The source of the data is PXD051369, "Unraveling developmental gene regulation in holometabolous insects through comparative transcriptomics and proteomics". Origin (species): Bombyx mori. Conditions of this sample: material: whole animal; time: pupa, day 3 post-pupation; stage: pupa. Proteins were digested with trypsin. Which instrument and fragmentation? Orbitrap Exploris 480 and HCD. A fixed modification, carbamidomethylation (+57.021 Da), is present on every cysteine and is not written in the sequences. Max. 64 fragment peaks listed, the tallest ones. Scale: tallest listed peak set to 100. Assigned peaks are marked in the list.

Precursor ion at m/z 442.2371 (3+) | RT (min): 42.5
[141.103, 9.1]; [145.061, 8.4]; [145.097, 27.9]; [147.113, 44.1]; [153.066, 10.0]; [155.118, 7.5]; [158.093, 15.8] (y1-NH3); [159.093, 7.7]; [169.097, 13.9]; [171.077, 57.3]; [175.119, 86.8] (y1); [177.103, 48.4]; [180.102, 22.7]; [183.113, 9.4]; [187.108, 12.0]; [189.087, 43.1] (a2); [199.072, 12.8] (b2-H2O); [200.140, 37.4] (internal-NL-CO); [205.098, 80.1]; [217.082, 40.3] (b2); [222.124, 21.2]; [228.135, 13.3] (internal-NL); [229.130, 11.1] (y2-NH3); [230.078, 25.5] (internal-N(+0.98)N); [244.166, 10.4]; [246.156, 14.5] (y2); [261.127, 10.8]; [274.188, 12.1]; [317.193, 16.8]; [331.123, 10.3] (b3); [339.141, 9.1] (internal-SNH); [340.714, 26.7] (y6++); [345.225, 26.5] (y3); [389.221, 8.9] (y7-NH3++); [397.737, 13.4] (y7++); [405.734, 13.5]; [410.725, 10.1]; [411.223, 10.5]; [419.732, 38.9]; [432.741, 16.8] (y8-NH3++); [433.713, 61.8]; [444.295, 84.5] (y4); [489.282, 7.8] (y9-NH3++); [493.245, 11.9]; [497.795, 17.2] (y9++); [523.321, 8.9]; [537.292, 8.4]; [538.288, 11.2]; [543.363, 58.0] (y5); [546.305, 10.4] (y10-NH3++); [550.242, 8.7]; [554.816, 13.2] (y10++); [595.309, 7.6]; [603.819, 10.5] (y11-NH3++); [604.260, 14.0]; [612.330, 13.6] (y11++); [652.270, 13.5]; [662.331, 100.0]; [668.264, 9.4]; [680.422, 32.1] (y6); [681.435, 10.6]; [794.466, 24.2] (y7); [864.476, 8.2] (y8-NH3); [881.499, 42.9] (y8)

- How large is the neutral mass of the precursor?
  It is 1323.689 Da, since (m/z − 1.00728) × 3 gives that value.

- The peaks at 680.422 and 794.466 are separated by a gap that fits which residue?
  The spacing comes out at 114.044. That corresponds to asparagine (N), residue mass 114.043.

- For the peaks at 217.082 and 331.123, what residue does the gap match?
  The match is asparagine (N): gap 114.041, residue mass 114.043.

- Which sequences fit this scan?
  1. TN(+0.98)NLSNHVVVAR [near certain, 99%]

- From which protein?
  Large ribosomal subunit protein eL22 (RpL22, Q5UAR7), residues 73 to 84.

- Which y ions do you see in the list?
  y1, y2, y3, y4, y5, y6, y7, y8, y9, y10 and y11.

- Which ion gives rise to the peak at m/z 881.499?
  m/z 881.499, ion y8, the last 8 residues (SNHVVVAR), charge 1+.

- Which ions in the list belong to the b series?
  b2 and b3.